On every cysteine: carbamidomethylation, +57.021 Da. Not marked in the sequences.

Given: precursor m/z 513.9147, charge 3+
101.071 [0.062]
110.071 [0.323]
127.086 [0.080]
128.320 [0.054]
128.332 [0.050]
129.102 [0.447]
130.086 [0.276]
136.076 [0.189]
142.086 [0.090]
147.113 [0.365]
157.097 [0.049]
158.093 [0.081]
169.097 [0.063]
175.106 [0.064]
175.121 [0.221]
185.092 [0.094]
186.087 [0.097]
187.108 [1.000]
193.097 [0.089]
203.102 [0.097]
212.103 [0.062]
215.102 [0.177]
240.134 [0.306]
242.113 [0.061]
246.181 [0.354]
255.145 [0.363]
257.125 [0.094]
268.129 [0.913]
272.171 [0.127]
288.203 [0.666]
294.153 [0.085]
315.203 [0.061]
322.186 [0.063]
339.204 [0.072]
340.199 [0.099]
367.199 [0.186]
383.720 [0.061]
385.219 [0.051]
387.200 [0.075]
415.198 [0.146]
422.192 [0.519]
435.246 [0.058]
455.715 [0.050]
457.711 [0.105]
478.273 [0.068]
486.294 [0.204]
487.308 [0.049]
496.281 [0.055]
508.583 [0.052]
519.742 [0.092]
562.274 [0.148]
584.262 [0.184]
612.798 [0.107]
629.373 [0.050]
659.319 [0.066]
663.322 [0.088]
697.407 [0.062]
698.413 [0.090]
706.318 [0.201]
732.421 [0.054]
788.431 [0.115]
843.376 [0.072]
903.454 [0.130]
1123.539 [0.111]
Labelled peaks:
- y1 +K, 147.11
- y7, 788.43
- y8 +D, 903.45
- y10 +GY, 1123.54
- y10++, 562.27
- y11++ +T, 612.80
- y12++ +T, 663.32
- b2 +DV, 215.10
- y1-H2O, 129.10
- y1-NH3, 130.09
- a2, 187.11
- internal-PNK, 340.20
- immonium Q, 101.07
- immonium Y, 136.08
Proposed sequence: DVTTGYDSSQPNKK (firm, 99%)
Molecular formula: C64H102N18O26; Calculated monoisotopic mass: 1538.7213 Da; Mass error: +0.7 ppm; Protein: Glucose 1,6-bisphosphate synthase (PGM2L1, Q6PCE3); Organism: Homo sapiens; Measured neutral mass: 1538.722 Da; Order not shown by the fragments: D1-V2, G5-Y6, S8-K13

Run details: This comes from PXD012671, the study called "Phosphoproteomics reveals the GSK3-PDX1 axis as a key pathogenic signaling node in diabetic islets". Organisms in this study: Homo sapiens and Mus musculus. Sample conditions: material: pancreatic islets. Proteolytic enzyme: trypsin. Acquired on Q Exactive with HCD.